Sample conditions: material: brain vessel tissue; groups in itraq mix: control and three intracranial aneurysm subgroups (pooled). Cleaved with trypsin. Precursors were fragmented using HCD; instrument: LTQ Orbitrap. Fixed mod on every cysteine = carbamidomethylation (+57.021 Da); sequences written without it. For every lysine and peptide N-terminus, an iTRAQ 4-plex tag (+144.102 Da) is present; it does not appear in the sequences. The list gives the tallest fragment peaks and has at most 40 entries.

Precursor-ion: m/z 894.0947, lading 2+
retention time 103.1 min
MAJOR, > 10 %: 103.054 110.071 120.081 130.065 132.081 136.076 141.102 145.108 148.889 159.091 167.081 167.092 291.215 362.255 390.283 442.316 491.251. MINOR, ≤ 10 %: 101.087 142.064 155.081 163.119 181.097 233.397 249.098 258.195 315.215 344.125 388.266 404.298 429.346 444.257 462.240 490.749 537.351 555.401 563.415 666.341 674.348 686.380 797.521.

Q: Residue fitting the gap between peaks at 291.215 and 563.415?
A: The spacing comes out at 272.200. That corresponds to lysine (K) with an iTRAQ 4-plex tag, residue mass 272.197.

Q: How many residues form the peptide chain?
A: 12 residues.

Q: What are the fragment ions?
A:
y1 291.22
y2 563.42
b1 258.20
b3 442.32
b4 555.40
b6 797.52

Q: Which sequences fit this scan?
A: LIALLEVLSQKK
Match confidence: high

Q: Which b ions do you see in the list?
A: b1, b3, b4 and b6.